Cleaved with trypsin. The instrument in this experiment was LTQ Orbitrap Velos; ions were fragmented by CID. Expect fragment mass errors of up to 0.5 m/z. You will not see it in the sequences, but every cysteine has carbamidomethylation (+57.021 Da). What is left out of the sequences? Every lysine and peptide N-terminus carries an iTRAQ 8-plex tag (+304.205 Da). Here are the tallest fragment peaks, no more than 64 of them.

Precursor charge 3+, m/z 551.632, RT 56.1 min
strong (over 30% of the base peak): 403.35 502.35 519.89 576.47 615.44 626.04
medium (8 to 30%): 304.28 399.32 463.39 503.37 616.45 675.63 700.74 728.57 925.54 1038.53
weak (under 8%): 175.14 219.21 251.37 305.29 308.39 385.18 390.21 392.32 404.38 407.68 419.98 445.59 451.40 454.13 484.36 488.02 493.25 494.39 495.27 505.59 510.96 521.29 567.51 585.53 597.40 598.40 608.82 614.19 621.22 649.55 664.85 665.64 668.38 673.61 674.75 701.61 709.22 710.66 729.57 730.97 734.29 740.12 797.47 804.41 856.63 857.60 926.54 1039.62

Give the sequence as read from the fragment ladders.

Taking the precursor at m/z 551.632 with its charge of 3+, we get a neutral mass of 1651.874 Da.

The y ions, taken from the C-terminus, build up from water plus a proton (19.018):
y1 175.14: +156.12 = R
y2 304.28: +129.14 = E
y3 403.35: +99.07 = V
y4 502.35: +99.00 = V
y5 615.44: +113.09 = L/I
y6 728.57: +113.13 = L/I
y7 856.63: +128.06 = Q
Going from the last y ion to the whole peptide (MH+): 796.25 = an unassigned stretch

b series, N-terminal residue first, counted from a proton (1.007):
b1 392.32: +391.31 = S with the terminal +304.21
b3 668.38: +276.06 = perhaps E + F, or E + M(+15.99), or L/I + Y (order unknown)
b4 797.47: +129.09 = E
b5 925.54: +128.07 = Q
b6 1038.53: +112.99 = L/I

Combined: S<gap 276.06>EQLLVVER. These steps give only the mass of each gap. Mass does not tell L from I, so L stands for either.

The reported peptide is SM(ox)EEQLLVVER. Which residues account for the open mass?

276.06 Da is M(ox)E, whose residues add up to 276.078.
Calculated mass 1651.876 Da; observed 1651.874 Da.

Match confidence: secure
Interpreted peaks:
y1: 175.14
y2: 304.28
y5^2+: 308.39
b1: 392.32
b4^2+: 399.32
y3: 403.35
y3 isotope: 404.38
b5^2+: 463.39
y4: 502.35
y4 isotope: 503.37
b6^2+: 519.89
b2-H2O: 521.29
b7^2+: 576.47
y5: 615.44
y5 isotope: 616.45
b8^2+: 626.04
b3: 668.38
b9^2+: 675.63
y6: 728.57
y6 isotope: 729.57
b10-H2O^2+: 730.97
b10^2+: 740.12
b4: 797.47
y7: 856.63
y7 isotope: 857.60
b5: 925.54
b5 isotope: 926.54
b6: 1038.53
b6 isotope: 1039.62